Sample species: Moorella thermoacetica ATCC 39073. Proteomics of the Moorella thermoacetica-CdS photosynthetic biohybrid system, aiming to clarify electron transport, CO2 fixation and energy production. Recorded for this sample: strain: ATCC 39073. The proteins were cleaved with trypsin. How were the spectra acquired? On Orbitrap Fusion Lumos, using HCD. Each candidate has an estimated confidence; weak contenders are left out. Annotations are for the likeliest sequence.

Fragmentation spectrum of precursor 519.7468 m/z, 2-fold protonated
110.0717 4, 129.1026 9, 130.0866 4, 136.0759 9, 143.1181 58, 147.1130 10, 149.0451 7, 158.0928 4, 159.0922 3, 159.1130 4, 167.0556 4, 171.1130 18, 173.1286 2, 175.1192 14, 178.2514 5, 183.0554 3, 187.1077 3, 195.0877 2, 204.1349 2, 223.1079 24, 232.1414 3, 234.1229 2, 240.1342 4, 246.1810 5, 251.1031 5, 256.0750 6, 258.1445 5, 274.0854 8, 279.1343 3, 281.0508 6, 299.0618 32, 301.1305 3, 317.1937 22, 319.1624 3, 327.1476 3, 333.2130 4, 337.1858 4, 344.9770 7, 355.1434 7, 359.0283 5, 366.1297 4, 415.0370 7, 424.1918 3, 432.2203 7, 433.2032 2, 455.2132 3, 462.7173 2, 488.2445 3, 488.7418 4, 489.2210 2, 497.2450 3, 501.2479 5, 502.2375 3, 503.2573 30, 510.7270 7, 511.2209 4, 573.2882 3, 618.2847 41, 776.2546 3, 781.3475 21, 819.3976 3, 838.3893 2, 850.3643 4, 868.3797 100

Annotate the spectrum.
175.1192 y1 +R, 317.1937 y3 +AA, 432.2203 y4 +D, 503.2573 y5 +A, 618.2847 y6 +D, 781.3475 y7 +Y, 868.3797 y8 +S, 171.1130 b2 +AV, 258.1445 b3 +S, 158.0928 y1-NH3, 301.1305 y6-NH3++, 850.3643 y8-H2O, 240.1342 b3-H2O, 143.1181 a2, 159.1130 int. VS-CO, 187.1077 int. VS, 223.1079 int. SY-CO, 251.1031 int. SY, 366.1297 int. SYD, 136.0759 imm(Y)

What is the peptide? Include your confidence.
AVSYDADAAR (confidence 99%)

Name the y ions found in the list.
y1, y3, y4, y5, y6, y7 and y8.

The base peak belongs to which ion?
The m/z 868.3797 peak is y8, meaning the last 8 residues (SYDADAAR), charge 1+.